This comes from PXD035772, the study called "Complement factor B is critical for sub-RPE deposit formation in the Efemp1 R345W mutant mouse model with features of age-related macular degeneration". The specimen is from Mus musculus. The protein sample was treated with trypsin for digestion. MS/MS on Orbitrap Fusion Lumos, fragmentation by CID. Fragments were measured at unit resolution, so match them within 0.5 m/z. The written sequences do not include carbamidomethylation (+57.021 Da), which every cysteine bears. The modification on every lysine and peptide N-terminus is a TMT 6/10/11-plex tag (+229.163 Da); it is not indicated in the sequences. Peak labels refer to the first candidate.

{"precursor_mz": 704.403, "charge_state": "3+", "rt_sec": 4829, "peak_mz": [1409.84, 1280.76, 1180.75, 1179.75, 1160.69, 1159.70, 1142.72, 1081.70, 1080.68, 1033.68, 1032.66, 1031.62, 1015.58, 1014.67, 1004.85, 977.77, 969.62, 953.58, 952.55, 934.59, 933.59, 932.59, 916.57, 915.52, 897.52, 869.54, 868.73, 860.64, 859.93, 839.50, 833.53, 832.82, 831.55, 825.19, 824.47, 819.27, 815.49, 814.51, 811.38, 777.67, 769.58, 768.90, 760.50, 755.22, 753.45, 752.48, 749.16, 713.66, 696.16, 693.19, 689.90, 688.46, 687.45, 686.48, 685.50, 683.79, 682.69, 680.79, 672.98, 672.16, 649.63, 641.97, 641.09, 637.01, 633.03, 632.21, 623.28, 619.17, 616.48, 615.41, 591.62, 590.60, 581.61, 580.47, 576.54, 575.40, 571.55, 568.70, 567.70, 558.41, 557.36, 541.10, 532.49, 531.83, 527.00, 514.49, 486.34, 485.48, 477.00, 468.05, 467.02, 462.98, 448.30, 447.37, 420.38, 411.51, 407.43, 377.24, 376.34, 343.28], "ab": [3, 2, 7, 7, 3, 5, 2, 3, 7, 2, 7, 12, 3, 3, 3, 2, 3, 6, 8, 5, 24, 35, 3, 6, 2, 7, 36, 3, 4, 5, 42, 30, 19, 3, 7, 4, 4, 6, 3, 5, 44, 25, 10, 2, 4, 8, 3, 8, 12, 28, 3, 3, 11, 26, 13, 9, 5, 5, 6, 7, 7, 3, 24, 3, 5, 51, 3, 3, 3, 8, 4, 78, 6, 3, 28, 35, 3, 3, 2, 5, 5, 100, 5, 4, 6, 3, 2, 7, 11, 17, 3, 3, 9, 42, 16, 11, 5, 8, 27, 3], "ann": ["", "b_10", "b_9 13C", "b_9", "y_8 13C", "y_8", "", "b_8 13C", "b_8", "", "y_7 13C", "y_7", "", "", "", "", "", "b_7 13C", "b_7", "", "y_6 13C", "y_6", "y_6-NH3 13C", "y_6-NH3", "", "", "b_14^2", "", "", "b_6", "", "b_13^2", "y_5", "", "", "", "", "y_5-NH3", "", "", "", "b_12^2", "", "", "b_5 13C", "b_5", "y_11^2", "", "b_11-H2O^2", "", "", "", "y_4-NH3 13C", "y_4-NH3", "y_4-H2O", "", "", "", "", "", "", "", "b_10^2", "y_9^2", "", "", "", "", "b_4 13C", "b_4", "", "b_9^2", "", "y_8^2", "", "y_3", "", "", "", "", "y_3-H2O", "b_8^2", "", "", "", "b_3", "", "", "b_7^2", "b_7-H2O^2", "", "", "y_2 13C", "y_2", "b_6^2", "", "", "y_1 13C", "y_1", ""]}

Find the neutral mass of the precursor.
First m/z − 1.00728, then × 3: 2110.187 Da.

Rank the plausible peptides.
GNLTHSLQVTQQQAK
How sure: 0.99
Competing matches: none